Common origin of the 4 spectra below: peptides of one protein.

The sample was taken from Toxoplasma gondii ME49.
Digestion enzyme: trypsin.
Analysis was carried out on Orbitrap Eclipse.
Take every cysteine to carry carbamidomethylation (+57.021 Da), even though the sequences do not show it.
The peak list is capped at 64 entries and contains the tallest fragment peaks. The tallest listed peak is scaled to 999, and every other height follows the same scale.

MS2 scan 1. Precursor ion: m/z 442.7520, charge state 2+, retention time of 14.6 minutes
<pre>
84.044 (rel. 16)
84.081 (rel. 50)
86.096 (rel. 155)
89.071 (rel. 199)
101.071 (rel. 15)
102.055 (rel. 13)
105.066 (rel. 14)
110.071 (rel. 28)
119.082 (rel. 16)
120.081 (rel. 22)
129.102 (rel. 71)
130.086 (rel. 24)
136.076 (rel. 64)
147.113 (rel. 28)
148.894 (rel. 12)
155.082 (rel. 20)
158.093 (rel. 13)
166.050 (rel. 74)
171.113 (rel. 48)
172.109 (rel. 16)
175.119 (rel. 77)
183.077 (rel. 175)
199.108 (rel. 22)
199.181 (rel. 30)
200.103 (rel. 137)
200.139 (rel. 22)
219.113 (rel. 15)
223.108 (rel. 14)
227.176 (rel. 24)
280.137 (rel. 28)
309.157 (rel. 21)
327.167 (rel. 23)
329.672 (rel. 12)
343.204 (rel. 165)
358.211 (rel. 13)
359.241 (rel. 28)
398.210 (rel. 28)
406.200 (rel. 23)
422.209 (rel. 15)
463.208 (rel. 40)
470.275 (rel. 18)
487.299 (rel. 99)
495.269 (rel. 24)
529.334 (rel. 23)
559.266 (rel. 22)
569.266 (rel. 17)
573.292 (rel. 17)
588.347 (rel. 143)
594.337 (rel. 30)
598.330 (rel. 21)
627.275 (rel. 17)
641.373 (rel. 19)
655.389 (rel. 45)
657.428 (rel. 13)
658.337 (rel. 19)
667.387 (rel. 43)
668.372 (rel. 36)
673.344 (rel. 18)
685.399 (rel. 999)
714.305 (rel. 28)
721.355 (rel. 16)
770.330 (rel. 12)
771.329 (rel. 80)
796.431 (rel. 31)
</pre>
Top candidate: AQPTQALR
Estimated confidence: 99%
Peak annotations:
84.044 immonium Q-NH3
86.096 immonium L/I
101.071 immonium Q
158.093 y1-NH3
171.113 int(PT-CO)
172.109 a2
175.119 y1
183.077 b2-NH3
199.108 int(PT)
200.103 b2
309.157 int(QPT-H2O)
327.167 int(QPT)
343.204 y6++
359.241 y3
470.275 y4-NH3
487.299 y4
588.347 y5
667.387 y6-H2O
668.372 y6-NH3
685.399 y6
796.431 y7-NH3

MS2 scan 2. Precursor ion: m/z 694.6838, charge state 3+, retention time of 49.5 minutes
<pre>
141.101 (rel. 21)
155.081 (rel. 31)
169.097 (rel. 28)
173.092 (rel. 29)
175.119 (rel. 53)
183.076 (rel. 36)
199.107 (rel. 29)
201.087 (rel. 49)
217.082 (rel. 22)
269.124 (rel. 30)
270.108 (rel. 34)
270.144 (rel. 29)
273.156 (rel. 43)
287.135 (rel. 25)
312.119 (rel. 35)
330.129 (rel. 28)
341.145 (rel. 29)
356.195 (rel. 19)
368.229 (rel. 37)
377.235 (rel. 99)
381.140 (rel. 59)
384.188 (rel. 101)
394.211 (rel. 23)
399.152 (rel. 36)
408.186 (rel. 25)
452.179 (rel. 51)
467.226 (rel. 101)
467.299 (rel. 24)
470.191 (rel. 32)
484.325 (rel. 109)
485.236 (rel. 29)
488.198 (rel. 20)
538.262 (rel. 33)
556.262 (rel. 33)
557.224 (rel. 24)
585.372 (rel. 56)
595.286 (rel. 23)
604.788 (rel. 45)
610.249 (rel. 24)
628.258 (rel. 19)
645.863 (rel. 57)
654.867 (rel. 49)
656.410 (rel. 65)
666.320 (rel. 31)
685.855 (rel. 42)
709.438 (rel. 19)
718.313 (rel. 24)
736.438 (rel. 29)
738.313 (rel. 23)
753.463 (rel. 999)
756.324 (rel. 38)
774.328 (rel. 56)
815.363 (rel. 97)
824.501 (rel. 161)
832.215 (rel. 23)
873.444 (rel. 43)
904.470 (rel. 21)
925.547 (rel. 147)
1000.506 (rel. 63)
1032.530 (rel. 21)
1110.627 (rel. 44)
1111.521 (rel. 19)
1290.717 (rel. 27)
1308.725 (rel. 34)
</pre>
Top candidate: EAESASAGAPTGQTAPATPVLR
Estimated confidence: 90%
Peak annotations:
141.101 int(AP-CO)
169.097 int(AP)
173.092 a2
175.119 y1
183.076 b2-H2O
199.107 int(PT)
201.087 b2
217.082 int(ES)
269.124 int(TGQ-H2O)
270.144 int(APT)
287.135 int(TGQ)
312.119 b3-H2O
330.129 b3
368.229 y7-H2O++
377.235 y7++
384.188 int(PTGQ)
399.152 b4-H2O
467.299 y4-NH3
470.191 b5-H2O
484.325 y4
485.236 int(PTGQT)
488.198 b5
557.224 b6-H2O
585.372 y5
628.258 b7-H2O
645.863 y13-H2O++
654.867 y13++
656.410 y6
736.438 y7-NH3
753.463 y7
756.324 b9-H2O
774.328 b9
824.501 y8
925.547 y9
1110.627 y11
1290.717 y13-H2O
1308.725 y13

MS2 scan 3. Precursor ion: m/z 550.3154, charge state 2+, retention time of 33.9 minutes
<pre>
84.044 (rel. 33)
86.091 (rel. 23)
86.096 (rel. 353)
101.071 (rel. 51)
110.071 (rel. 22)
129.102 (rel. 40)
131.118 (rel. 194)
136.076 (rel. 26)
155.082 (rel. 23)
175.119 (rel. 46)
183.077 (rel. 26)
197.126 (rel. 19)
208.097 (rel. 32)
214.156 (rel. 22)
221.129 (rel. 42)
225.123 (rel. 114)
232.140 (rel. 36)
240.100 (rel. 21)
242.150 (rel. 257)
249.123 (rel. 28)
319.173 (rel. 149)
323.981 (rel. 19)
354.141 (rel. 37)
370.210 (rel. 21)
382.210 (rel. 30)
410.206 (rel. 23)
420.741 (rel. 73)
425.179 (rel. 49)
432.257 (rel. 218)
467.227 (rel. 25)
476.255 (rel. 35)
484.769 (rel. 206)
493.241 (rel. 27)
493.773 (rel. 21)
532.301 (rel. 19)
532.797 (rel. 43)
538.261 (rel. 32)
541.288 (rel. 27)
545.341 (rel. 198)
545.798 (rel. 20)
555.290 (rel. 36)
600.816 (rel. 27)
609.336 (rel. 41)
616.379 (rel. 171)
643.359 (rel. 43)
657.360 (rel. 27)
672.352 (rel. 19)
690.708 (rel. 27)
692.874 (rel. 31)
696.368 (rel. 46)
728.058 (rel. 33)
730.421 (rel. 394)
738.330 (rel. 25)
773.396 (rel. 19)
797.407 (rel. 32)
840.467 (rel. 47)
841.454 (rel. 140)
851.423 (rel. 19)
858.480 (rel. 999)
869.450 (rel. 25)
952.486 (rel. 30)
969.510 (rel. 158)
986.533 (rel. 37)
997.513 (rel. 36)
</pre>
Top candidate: LQQNALLSGR
Estimated confidence: 99%
Peak annotations:
84.044 immonium Q-NH3
86.096 immonium L/I
101.071 immonium Q
175.119 y1
214.156 a2
225.123 b2-NH3
232.140 y2
242.150 b2
319.173 y3
370.210 b3
420.741 y8-H2O++
432.257 y4
467.227 b4-NH3
484.769 y9-H2O++
493.773 y9++
538.261 b5-NH3
545.341 y5
555.290 b5
616.379 y6
730.421 y7
840.467 y8-H2O
841.454 y8-NH3
858.480 y8
969.510 y9-NH3
986.533 y9

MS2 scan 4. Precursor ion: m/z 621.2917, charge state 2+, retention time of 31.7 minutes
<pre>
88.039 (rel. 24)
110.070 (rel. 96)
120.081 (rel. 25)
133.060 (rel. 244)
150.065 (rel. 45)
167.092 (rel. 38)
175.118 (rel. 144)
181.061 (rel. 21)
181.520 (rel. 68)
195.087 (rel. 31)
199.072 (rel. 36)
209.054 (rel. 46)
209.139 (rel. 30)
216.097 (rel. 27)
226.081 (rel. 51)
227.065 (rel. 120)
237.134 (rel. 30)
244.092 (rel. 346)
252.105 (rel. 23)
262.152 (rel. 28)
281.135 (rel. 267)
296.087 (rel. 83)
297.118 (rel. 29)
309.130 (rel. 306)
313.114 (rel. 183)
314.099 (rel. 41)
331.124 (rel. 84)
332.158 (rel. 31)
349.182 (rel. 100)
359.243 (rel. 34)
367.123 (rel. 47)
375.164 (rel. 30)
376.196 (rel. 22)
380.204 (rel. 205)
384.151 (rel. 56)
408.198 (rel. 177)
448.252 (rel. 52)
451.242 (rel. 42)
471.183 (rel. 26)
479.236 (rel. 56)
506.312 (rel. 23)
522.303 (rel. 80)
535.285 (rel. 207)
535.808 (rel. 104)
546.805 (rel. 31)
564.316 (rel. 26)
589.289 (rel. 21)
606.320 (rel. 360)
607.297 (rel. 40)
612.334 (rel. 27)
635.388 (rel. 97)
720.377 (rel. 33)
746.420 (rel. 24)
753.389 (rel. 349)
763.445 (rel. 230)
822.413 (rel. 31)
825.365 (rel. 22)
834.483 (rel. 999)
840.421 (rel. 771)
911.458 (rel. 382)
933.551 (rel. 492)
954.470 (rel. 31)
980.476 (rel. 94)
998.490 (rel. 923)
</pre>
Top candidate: DQSASFASVSSR
Estimated confidence: 99%
Peak annotations:
88.039 a1
120.081 immonium F
175.118 y1
216.097 a2
226.081 b2-H2O
227.065 b2-NH3
244.092 b2
262.152 y2
313.114 b3-H2O
314.099 b3-NH3
331.124 b3
332.158 y3-NH3
349.182 y3
384.151 b4-H2O
448.252 y4
471.183 b5-H2O
535.285 y5
589.289 y6-NH3
606.320 y6
753.389 y7
822.413 y8-H2O
840.421 y8
911.458 y9
980.476 y10-H2O
998.490 y10

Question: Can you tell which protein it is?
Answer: Uncharacterized protein (TGME49_230940, S8F2W9).